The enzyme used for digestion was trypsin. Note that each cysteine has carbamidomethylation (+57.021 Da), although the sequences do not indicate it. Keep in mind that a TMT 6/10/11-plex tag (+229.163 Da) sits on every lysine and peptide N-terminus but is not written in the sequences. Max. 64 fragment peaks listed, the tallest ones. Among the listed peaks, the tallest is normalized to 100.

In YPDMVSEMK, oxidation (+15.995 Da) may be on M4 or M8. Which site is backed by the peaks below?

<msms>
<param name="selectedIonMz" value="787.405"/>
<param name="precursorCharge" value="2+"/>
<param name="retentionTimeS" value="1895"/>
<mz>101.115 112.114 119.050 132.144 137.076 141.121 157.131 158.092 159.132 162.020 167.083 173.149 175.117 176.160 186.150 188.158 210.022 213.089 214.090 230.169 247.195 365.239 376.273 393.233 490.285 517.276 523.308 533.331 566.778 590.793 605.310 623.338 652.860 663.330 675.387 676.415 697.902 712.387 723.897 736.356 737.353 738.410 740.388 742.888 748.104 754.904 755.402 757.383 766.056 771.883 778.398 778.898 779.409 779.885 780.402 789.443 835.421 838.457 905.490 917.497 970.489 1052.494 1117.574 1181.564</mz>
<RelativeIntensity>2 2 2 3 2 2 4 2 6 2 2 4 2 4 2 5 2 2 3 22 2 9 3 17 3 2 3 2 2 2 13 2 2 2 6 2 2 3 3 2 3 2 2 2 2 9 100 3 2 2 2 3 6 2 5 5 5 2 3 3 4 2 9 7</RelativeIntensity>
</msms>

The modification lies on M8, hence YPDMVSEM[+15.9949]K. Modification at M8 explains y2 at 523.308, b4 at 736.356 and b5 at 835.421; modification at M4 does not.

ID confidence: confident
Interpreted peaks:
230.169 cleaved tag
365.239 a1
376.273 y1
393.233 b1
490.285 b2
523.308 y2
605.310 b3
675.387 y4-CH4SO
736.356 b4
755.402 precursor-CH4SO++
778.398 precursor-H2O++
778.898 precursor-NH3++
835.421 b5
838.457 y5
905.490 y6-CH4SO
1117.574 y8-CH4SO
1181.564 y8